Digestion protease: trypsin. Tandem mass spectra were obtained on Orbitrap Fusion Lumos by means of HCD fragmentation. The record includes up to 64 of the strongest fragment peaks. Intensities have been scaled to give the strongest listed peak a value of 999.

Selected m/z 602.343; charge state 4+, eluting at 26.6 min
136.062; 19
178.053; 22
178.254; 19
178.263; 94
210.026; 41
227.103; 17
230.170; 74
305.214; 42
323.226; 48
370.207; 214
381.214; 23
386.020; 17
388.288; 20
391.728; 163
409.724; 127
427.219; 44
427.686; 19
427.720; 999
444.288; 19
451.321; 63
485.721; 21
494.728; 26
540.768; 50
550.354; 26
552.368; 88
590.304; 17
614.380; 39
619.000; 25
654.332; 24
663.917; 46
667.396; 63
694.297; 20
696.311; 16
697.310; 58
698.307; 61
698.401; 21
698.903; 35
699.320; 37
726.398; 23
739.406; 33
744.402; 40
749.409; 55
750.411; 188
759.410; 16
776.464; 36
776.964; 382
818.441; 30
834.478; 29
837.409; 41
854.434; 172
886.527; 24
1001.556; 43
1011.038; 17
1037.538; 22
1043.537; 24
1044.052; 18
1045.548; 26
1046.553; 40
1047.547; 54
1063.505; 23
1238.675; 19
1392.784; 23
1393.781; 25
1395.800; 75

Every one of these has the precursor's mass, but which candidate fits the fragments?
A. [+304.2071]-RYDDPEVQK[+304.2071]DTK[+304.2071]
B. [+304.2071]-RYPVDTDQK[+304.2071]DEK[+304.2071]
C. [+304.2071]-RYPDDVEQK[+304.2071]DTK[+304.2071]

A, [+304.2071]-RYDDPEVQK[+304.2071]DTK[+304.2071].

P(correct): 99%
Marked peaks: {"y1": 451.321, "y2": 552.368, "y3": 667.396, "y4++": 550.354, "y5++": 614.380, "y6++": 663.917, "y8++": 776.964, "y9++": 834.478, "b3": 739.406, "b3++": 370.207, "b4": 854.434, "b4++": 427.720, "b6++": 540.768, "b7++": 590.304, "b8++": 654.332, "b10+++": 619.000, "b4-NH3": 837.409, "b6-NH3": 1063.505, "internal PE": 227.103, "internal PEVQK[+304.2071]": 886.527, "internal PEVQK[+304.2071]D": 1001.556, "cleaved tag": 305.214}